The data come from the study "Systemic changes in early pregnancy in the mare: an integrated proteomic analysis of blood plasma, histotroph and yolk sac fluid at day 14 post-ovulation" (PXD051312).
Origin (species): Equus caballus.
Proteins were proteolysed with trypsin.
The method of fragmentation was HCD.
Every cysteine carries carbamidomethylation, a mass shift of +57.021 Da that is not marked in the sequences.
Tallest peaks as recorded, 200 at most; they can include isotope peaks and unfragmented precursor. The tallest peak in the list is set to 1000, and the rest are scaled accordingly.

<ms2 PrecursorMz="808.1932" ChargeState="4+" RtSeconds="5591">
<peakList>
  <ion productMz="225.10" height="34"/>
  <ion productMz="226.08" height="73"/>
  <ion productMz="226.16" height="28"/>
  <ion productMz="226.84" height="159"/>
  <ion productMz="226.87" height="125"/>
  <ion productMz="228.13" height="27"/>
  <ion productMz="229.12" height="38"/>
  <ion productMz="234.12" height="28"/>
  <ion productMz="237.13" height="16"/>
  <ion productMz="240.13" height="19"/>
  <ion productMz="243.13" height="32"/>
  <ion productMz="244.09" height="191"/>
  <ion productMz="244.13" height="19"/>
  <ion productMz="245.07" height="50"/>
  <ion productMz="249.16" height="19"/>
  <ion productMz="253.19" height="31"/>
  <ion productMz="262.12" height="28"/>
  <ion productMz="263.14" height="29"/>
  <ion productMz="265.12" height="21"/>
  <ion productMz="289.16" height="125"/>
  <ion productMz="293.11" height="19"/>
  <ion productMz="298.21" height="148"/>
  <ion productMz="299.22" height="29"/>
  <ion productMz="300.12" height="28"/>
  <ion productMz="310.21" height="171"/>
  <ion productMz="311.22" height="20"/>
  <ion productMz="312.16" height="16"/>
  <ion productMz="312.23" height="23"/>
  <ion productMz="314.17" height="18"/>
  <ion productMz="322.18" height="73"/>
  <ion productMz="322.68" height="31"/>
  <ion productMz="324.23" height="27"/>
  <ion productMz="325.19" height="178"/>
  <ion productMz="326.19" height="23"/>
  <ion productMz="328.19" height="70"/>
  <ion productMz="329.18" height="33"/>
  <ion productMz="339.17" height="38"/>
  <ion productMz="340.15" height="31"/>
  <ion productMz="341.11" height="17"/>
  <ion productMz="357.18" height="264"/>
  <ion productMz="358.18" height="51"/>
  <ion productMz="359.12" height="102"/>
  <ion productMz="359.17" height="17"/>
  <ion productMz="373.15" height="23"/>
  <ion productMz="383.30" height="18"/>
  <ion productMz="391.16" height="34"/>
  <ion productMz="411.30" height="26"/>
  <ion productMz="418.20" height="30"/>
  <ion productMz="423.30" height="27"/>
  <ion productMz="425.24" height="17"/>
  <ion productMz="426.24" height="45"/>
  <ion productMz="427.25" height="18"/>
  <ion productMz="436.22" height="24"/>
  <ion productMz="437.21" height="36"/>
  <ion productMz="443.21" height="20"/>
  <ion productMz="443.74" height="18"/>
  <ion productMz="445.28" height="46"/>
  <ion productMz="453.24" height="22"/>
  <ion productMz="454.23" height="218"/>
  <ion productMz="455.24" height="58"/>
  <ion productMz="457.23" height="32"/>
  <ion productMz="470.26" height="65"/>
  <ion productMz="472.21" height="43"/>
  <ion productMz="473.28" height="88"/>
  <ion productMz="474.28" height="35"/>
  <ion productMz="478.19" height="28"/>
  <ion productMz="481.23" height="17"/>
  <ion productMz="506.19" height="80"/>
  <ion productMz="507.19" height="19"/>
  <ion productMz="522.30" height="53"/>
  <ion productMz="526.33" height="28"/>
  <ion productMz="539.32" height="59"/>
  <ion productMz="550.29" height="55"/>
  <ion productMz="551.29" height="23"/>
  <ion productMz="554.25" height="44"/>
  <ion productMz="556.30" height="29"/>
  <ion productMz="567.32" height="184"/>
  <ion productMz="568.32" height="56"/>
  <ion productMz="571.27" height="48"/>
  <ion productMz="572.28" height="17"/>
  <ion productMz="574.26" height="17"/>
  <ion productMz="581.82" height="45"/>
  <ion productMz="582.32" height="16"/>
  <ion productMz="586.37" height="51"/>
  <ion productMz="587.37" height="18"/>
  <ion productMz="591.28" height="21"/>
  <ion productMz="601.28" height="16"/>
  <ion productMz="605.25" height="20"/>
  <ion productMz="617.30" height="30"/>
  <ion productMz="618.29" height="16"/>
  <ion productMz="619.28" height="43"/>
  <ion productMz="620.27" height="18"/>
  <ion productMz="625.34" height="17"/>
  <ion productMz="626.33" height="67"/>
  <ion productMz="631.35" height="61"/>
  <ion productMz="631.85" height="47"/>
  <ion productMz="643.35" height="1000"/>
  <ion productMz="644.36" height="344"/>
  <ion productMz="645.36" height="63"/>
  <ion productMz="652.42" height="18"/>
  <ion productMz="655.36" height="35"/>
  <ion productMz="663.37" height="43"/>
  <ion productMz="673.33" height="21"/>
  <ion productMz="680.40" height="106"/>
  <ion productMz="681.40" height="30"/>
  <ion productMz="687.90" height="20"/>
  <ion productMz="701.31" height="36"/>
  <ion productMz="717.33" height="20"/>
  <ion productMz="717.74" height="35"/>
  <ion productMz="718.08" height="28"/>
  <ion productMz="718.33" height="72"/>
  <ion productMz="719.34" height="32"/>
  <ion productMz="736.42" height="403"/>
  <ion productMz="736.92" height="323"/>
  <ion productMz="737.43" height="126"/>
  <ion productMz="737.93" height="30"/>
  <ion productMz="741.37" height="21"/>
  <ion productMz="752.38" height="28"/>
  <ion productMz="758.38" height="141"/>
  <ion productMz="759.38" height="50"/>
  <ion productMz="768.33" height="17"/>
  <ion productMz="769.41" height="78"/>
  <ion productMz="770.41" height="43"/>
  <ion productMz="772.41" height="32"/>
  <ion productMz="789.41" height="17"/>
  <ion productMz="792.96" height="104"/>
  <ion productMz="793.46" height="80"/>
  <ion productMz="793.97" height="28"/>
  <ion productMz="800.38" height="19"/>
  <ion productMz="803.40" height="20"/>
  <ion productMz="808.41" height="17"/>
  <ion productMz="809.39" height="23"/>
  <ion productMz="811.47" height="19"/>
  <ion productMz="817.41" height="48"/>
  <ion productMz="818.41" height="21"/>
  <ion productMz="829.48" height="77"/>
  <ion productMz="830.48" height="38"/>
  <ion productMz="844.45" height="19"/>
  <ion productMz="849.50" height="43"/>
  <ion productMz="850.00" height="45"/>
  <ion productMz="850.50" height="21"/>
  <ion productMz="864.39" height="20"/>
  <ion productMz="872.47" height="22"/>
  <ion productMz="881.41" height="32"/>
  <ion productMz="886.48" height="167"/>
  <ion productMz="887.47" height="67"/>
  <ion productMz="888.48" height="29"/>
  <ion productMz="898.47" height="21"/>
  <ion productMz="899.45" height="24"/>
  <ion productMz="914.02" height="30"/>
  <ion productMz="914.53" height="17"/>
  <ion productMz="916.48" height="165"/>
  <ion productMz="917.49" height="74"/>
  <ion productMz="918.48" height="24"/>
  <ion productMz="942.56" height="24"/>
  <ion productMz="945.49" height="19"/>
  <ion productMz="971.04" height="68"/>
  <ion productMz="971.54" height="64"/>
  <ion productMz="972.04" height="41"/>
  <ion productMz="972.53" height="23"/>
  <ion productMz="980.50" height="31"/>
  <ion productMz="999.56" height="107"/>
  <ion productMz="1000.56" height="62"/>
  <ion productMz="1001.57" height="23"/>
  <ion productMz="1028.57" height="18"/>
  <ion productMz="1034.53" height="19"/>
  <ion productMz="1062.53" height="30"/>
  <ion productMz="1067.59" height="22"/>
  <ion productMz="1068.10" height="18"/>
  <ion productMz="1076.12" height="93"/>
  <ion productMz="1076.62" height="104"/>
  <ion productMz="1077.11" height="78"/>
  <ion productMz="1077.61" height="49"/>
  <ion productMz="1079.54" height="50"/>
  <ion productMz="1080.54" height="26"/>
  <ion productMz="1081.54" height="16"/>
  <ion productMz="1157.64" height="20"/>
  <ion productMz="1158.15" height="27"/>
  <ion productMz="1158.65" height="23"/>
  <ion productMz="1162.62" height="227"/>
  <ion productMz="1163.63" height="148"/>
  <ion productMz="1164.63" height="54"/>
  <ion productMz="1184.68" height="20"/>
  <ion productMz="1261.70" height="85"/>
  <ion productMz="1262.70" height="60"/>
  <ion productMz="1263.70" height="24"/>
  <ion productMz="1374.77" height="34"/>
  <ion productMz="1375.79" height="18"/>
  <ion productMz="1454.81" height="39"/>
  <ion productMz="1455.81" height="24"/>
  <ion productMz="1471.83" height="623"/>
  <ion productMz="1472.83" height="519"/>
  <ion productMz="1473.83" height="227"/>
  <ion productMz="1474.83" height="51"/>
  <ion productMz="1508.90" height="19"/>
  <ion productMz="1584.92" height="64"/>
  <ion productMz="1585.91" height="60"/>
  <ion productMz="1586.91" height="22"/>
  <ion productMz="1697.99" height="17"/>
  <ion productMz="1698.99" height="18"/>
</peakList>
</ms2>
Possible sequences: {"VVVLDENFYPLNELIPLVYIKDPKENR": "99%"}
Precursor mass error: +0.1 ppm
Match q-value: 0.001
From protein: Alpha-2-macroglobulin (A2M, F6RI47)
Position in protein: 148-174
Taxon: Equus caballus
Order not shown by the fragments: P10-L11, P23-K24, N26-R27
Peaks accounted for: y2 +NR at 289.16 | y3 +E at 418.20 | y5 +PK at 643.35 | y5 2+ at 322.18 | y6 +D at 758.38 | y7 +K at 886.48 | y7 2+ at 443.74 | y8 +I at 999.56 | y9 +Y at 1162.62 | y9 2+ at 581.82 | y10 +V at 1261.70 | y10 2+ at 631.35 | y11 +L at 1374.77 | y11 2+ at 687.90 | y12 +P at 1471.83 | y12 2+ at 736.42 | y13 +I at 1584.92 | y13 2+ at 792.96 | y14 +L at 1697.99 | y14 2+ at 849.50 | y15 2+ +E at 914.02 | y16 2+ +N at 971.04 | y18 2+ +PL at 1076.12 | y18 3+ at 717.74 | y19 2+ +Y at 1157.64 | b3 +VVV at 298.21 | b4 +L at 411.30 | b5 +D at 526.33 | b6 +E at 655.36 | b7 +N at 769.41 | b8 +F at 916.48 | b9 +Y at 1079.54 | y5-H2O at 625.34 | y5-NH3 at 626.33 | y12-NH3 at 1454.81 | y18-NH3 2+ at 1067.59 | b7-NH3 at 752.38 | b8-H2O at 898.47 | b8-NH3 at 899.45 | a4 at 383.30 | a8 at 888.48 | EN-H2O internal at 226.08 | PK internal at 226.16 | LN internal at 228.13 | LD internal at 229.12 | NF-CO internal at 234.12 | EL internal at 243.13 | EN internal at 244.09 | KD internal at 244.13 | NF internal at 262.12 | VY internal at 263.14 | PLV internal at 310.21 | VVL internal at 312.23 | LIP internal at 324.23 | PLN internal at 325.19 | VLD internal at 328.19 | LNE-H2O internal at 339.17 | DEN-H2O internal at 341.11 | LNE internal at 357.18 | DEN internal at 359.12 | ENF-H2O internal at 373.15 | ENF internal at 391.16 | PLNE internal at 454.23 | VLDE internal at 457.23 | LNEL internal at 470.26 | LDEN internal at 472.21 | PLVY internal at 473.28 | DENF internal at 506.19 | PLNEL internal at 567.32 | PLNELI internal at 680.40 | b3 13C at 299.22 | PLV internal 13C at 311.22 | y5 2+ 13C at 322.68 | PLN internal 13C at 326.19 | LNE internal 13C at 358.18 | PLNE internal 13C at 455.24 | PLVY internal 13C at 474.28 | DENF internal 13C at 507.19 | PLNEL internal 13C at 568.32 | y9 2+ 13C at 582.32 | y10 2+ 13C at 631.85 | y5 13C at 644.36 | y5 13C2 at 645.36 | PLNELI internal 13C at 681.40 | y18 3+ 13C at 718.08 | y12 2+ 13C at 736.92 | y6 13C at 759.38 | b7 13C at 770.41 | y13 2+ 13C at 793.46 | y13 2+ 13C2 at 793.97 | y14 2+ 13C at 850.00 | y14 2+ 13C2 at 850.50 | y7 13C at 887.47 | y15 2+ 13C at 914.53 | b8 13C at 917.49 | b8 13C2 at 918.48 | y16 2+ 13C at 971.54 | y16 2+ 13C2 at 972.04 | y8 13C at 1000.56 | y18-NH3 2+ 13C at 1068.10 | y18 2+ 13C at 1076.62 | b9 13C at 1080.54 | b9 13C2 at 1081.54 | y19 2+ 13C at 1158.15 | y19 2+ 13C2 at 1158.65 | y9 13C at 1163.63 | y9 13C2 at 1164.63 | y10 13C at 1262.70 | y10 13C2 at 1263.70 | y12-NH3 13C at 1455.81 | y12 13C at 1472.83 | y12 13C2 at 1473.83 | y12 13C3 at 1474.83 | y13 13C at 1585.91 | y13 13C2 at 1586.91 | y14 13C at 1698.99